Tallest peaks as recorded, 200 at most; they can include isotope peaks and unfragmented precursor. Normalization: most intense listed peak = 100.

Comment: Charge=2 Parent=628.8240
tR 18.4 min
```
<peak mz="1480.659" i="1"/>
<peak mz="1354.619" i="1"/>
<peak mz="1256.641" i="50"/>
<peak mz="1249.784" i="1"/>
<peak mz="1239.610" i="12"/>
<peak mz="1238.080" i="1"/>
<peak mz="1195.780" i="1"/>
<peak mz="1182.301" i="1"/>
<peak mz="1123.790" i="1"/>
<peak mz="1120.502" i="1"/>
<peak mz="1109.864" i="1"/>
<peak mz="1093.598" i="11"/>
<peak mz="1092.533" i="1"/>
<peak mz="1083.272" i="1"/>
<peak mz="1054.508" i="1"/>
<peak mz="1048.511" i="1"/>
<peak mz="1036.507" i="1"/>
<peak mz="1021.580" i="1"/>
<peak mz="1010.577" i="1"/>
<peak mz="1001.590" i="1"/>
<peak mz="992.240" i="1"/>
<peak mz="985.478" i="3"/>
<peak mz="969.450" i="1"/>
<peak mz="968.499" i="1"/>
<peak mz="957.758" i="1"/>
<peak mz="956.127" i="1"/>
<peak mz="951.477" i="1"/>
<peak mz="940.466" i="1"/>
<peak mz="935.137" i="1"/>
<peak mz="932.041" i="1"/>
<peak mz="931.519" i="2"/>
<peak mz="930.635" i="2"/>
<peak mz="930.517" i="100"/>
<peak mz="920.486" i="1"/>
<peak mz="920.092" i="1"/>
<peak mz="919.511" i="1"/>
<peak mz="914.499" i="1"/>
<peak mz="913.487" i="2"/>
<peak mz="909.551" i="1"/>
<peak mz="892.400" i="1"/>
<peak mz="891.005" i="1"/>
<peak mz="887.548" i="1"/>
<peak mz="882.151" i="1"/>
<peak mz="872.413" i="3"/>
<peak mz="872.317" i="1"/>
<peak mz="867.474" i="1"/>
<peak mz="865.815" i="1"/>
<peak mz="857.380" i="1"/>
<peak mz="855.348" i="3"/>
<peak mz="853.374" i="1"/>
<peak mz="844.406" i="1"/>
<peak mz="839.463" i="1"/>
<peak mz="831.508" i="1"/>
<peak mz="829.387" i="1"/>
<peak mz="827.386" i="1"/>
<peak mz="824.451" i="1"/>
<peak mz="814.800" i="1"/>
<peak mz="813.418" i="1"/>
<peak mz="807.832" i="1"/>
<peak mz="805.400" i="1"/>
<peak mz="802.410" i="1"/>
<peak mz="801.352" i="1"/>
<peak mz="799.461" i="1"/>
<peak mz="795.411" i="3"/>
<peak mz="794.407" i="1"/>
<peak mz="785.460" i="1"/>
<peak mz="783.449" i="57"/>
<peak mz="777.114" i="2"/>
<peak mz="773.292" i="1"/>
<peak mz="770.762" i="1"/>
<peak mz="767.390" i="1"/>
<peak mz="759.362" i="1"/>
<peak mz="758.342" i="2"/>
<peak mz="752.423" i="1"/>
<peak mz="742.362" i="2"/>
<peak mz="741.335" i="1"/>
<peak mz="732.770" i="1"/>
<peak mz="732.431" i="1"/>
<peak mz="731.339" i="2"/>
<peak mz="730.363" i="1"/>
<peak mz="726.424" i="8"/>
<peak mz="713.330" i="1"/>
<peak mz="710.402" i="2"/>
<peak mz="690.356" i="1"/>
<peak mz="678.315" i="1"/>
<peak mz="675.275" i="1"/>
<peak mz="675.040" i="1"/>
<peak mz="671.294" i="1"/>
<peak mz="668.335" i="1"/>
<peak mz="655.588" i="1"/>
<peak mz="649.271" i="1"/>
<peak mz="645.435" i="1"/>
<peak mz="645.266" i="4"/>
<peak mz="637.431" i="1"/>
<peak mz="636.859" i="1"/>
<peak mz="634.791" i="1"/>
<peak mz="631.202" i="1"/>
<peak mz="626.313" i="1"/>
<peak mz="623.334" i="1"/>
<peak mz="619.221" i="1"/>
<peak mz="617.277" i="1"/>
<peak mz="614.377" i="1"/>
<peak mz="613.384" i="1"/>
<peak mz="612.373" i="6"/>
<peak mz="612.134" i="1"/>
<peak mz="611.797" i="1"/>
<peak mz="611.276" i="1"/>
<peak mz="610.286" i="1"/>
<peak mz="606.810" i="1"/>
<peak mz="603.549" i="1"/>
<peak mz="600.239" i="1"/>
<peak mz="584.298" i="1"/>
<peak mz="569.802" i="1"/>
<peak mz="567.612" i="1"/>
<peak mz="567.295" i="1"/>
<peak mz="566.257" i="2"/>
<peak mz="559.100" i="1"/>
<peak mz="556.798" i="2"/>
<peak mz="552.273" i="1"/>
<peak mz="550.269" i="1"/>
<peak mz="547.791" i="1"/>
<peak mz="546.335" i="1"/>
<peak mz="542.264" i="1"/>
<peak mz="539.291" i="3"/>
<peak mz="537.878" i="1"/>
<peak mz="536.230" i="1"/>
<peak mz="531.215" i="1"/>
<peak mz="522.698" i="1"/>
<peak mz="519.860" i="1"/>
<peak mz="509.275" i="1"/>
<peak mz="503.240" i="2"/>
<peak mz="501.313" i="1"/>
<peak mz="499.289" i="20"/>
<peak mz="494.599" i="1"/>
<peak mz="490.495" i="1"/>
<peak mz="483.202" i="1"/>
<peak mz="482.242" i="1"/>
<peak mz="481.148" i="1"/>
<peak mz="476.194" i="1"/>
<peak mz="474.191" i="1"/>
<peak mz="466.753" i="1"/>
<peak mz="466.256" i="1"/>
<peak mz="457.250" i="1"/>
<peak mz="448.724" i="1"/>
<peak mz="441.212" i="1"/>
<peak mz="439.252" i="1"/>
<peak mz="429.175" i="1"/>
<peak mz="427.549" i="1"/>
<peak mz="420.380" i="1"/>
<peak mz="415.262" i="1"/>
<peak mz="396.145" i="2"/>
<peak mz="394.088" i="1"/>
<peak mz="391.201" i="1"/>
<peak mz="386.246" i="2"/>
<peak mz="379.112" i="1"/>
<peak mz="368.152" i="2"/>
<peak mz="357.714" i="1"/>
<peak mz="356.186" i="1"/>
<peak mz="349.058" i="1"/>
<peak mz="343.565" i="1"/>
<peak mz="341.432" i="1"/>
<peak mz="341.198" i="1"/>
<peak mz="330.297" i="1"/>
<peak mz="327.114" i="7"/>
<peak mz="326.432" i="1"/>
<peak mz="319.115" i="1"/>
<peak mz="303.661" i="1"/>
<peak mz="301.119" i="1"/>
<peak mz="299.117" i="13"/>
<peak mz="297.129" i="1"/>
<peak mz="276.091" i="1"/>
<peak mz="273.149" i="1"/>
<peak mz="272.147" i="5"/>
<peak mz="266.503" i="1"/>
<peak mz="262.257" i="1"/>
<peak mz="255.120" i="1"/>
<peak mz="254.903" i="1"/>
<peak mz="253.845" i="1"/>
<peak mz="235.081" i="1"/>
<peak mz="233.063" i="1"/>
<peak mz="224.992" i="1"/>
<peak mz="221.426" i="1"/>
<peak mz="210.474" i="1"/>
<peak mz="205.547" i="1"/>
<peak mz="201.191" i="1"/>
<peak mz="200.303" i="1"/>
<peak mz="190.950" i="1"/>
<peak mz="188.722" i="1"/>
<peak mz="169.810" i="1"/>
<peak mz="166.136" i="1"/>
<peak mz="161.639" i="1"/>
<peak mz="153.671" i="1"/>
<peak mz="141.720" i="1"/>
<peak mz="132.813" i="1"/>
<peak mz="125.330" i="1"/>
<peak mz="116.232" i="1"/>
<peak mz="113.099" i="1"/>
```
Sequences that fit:
  YYFGNINLPR - high, 99%
Modifications: none | Chemical formula: C60H85N15O15 | Monoisotopic mass: 1255.6350 Da | Error: -1.2 ppm | Bonds covered: 7 of 9 | Protein's organism: Caenorhabditis elegans | Precursor neutral mass: 1255.633 Da | Peptide ends: one end was not made by the enzyme | Residues whose order the peaks leave open: N7-L8, P9-R10
Ions assigned:
  499.29 y4
  612.37 y5
  726.42 y6
  783.45 y7
  930.52 y8
  1093.60 y9
  531.22 b4
  645.27 b5
  758.34 b6
  985.48 b8
  913.49 y8-NH3
  457.25 y8-NH3(2+)
  741.34 b6-NH3
  1256.64 precursor
  931.52 y8 13C

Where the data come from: The specimen is from Caenorhabditis elegans. The proteins were cleaved with Glu-C.